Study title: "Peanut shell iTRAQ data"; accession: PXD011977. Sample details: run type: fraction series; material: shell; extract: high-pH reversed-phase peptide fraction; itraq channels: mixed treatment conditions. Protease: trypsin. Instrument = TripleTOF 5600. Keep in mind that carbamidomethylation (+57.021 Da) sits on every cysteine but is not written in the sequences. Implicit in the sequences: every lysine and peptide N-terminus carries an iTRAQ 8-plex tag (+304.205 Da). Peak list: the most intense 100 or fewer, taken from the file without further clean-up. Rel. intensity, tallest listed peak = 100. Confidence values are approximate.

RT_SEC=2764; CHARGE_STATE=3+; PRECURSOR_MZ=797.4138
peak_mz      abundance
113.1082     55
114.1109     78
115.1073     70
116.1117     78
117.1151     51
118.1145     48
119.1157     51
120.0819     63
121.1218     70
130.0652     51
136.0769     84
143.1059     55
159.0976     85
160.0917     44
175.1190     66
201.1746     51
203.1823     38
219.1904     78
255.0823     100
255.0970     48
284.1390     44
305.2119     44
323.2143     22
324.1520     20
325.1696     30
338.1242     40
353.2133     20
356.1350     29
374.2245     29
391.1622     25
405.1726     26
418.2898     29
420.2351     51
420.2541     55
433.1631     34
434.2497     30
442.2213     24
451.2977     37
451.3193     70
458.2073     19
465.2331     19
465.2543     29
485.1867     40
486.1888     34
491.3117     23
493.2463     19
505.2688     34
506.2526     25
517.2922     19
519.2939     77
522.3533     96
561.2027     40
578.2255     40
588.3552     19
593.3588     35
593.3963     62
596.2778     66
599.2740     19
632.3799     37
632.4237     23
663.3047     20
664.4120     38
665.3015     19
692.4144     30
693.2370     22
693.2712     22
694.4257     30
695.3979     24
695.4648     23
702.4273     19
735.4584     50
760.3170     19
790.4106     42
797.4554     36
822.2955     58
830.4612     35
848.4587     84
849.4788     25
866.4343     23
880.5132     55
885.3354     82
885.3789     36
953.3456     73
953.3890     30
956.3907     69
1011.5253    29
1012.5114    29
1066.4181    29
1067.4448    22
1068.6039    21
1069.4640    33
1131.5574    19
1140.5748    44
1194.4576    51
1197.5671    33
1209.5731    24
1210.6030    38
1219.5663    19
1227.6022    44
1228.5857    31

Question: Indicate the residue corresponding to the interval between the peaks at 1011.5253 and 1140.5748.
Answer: Gap 129.0495: glutamate (E), residue mass 129.0426.

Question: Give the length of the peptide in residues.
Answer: A total of 15 residues.

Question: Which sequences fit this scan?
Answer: DVLSEYESPWWTAAK [0.99]

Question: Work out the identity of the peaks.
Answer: 451.3193 y1 +K | 522.3533 y2 +A | 593.3963 y3 +A | 694.4257 y4 +T | 880.5132 y5 +W | 420.2351 b1 +D | 632.3799 b3 +VL | 848.4587 b5 +SE | 1011.5253 b6 +Y | 1140.5748 b7 +E | 1227.6022 b8 +S | 830.4612 b5-H2O | 1209.5731 b8-H2O | 491.3117 a2 | 136.0769 Imm-Y | 305.2119 intact tag | 113.1082 reporter ion | 114.1109 reporter ion | 115.1073 reporter ion | 116.1117 reporter ion | 117.1151 reporter ion | 118.1145 reporter ion | 119.1157 reporter ion | 121.1218 reporter ion